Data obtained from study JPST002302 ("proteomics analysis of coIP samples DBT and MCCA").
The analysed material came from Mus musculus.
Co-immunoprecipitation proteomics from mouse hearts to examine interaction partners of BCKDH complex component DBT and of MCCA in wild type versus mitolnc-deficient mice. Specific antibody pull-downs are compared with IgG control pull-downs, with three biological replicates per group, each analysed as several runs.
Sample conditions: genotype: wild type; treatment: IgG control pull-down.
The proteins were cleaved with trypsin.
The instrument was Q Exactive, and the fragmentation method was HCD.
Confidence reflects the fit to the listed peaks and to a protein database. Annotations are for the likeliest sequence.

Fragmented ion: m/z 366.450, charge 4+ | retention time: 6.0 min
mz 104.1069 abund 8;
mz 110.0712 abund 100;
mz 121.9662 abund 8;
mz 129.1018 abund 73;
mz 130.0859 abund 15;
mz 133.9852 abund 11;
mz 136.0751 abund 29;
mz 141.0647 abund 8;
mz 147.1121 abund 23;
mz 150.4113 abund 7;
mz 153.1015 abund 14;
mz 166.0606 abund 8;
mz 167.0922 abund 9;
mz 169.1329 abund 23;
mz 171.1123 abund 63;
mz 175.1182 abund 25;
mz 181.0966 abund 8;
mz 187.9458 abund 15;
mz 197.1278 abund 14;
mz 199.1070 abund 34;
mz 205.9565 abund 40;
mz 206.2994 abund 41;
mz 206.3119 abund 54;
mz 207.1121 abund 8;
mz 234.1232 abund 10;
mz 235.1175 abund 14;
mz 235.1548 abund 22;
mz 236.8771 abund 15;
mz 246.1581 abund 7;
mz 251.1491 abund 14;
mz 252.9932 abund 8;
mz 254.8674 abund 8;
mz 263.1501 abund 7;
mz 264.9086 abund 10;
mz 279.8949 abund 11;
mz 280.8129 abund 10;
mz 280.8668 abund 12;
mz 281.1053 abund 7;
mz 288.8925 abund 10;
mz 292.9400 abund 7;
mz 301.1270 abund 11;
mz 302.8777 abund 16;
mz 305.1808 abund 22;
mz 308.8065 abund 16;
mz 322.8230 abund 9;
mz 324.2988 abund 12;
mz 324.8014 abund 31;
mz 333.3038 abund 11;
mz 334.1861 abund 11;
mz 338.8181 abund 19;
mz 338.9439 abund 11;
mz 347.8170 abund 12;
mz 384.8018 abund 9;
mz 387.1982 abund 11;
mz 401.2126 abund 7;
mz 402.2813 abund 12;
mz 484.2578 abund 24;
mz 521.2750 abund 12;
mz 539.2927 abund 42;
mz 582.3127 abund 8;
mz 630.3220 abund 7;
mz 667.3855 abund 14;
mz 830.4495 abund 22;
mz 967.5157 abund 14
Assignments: 110.0712: immonium H; 129.1018: y1-H2O; 130.0859: y1-NH3; 136.0751: immonium Y; 147.1121: y1; 171.1123: a2; 181.0966: b2-H2O; 199.1070: b2; 305.1808: y3; 334.1861: int PVH; 484.2578: y8²⁺; 539.2927: y5; 582.3127: y10²⁺; 667.3855: y6; 830.4495: y7; 967.5157: y8
First choice: TPTPVHYKPHGTK
Est. probability: 0.99
Intensity explained: 43% | Cleavages seen: 8 of 12 | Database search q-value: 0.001 | From protein: Large ribosomal subunit protein bL28m (Mrpl28, Q9D1B9) | Neutral mass: 1461.771 Da | Stretches of unproven order: T1-P2, P4-V5, P9-H10, G11-T12